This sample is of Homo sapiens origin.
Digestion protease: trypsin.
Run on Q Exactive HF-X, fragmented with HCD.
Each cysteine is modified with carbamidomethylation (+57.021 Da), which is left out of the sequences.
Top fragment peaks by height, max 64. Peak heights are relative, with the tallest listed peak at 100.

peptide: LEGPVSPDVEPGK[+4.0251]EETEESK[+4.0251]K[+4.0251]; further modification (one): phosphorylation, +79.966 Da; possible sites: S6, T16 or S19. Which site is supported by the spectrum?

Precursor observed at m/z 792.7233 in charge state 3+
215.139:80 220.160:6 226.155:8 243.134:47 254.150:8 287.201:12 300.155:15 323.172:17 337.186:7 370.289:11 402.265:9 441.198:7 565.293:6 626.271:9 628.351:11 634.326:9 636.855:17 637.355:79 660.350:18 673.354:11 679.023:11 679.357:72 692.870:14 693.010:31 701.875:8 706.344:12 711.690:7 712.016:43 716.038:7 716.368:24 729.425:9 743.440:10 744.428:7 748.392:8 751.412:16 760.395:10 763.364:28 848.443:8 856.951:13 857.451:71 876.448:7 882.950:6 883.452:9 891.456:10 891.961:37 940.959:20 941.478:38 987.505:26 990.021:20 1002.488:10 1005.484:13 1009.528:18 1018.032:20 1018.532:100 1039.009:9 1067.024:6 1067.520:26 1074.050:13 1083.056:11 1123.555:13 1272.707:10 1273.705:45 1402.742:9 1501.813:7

S6, not T16, is consistent with y11²⁺ at 637.355, y15²⁺ at 857.451 and y11 at 1273.705. The ions y11²⁺ at 637.355, y15²⁺ at 857.451 and y11 at 1273.705 fit S6 and not S19. Site assignment: S6 (LEGPVS[+79.9663]PDVEPGK[+4.0251]EETEESK[+4.0251]K[+4.0251]).

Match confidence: 99%
Assigned peaks: {"a2": 215.139, "int SK[+4.0251]": 220.160, "b2": 243.134, "int GPV": 254.150, "int PGK[+4.0251]": 287.201, "b3": 300.155, "y3": 370.289, "int PDVE": 441.198, "b6-H3PO4": 565.293, "y11-H2O²⁺": 628.351, "y11²⁺": 637.355, "y12-H2O²⁺": 692.870, "y18³⁺": 693.010, "y12²⁺": 701.875, "y19³⁺": 712.016, "y6": 729.425, "y13²⁺": 751.412, "y15-H2O²⁺": 848.443, "y15²⁺": 857.451, "b9-H3PO4": 876.448, "y16-H3PO4²⁺": 891.961, "y8": 987.505, "y18-H3PO4²⁺": 990.021, "b10-H3PO4": 1005.484, "y19-H3PO4²⁺": 1018.532, "y18²⁺": 1039.009, "y19²⁺": 1067.520, "y20-H3PO4²⁺": 1083.056, "y11": 1273.705, "y12": 1402.742, "y13": 1501.813}